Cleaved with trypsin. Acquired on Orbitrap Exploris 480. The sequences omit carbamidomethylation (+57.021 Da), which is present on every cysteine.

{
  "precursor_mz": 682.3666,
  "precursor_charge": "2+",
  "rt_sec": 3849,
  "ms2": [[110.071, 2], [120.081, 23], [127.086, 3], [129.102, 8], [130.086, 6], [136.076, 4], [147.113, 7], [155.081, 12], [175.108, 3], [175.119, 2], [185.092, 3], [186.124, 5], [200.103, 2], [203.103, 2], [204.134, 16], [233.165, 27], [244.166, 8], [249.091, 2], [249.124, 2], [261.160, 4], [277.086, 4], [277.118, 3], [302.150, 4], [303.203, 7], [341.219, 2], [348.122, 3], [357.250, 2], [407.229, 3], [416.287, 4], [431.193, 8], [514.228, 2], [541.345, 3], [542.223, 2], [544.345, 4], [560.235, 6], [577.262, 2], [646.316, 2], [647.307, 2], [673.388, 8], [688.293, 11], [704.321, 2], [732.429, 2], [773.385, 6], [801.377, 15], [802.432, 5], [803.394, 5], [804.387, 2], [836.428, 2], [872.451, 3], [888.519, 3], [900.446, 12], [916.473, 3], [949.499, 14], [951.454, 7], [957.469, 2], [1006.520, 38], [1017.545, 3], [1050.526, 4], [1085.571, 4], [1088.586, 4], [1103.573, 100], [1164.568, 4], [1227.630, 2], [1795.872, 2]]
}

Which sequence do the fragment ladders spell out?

The precursor ion at m/z 682.3666 carries charge 2+, so its neutral mass is 1362.719 Da.

y series read C-terminus first; origin at water plus a proton (19.018):
y1 147.113: +128.095 = K
y2 204.134: +57.021 = G
y3 303.203: +99.069 = V
y4 416.287: +113.084 = L/I
y5 544.345: +128.058 = Q
y6 673.388: +129.043 = E
y7 802.432: +129.044 = E
y8 949.499: +147.067 = F
y9 1006.520: +57.021 = G
y10 1103.573: +97.053 = P
From the last y ion to the whole peptide (MH+): 260.15 = a gap, perhaps F + L/I

Combined: (260.15 Da)PGFEEQLVGK. These steps give only the mass of each gap. L = Leu or Ile.

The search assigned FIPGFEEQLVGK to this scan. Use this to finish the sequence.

FI weighs 260.152, for the gap of 260.15.
Calculated mass 1362.718 Da; observed 1362.719 Da.

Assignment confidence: 99%
Assignments:
m/z 120.081: F immonium
m/z 127.086: internal-PG-CO
m/z 129.102: y1-H2O
m/z 130.086: y1-NH3
m/z 147.113: y1
m/z 155.081: internal-PG
m/z 186.124: y2-H2O
m/z 204.134: y2
m/z 233.165: a2
m/z 249.124: internal-FE-CO
m/z 261.160: b2
m/z 277.118: internal-FE
m/z 302.150: internal-PGF
m/z 303.203: y3
m/z 341.219: internal-QLV
m/z 416.287: y4
m/z 431.193: internal-PGFE
m/z 544.345: y5
m/z 560.235: internal-PGFEE
m/z 673.388: y6
m/z 688.293: internal-PGFEEQ
m/z 802.432: y7
m/z 949.499: y8
m/z 1006.520: y9
m/z 1085.571: y10-H2O
m/z 1103.573: y10
Further peaks fit a co-eluting peptide: M[Oxidation]EAEGVFEVLPK, charge 2, m/z 682.84; its peaks: y2 244.166, b2 277.086, b3 348.122, y3 357.250, y6 732.429, y8 888.519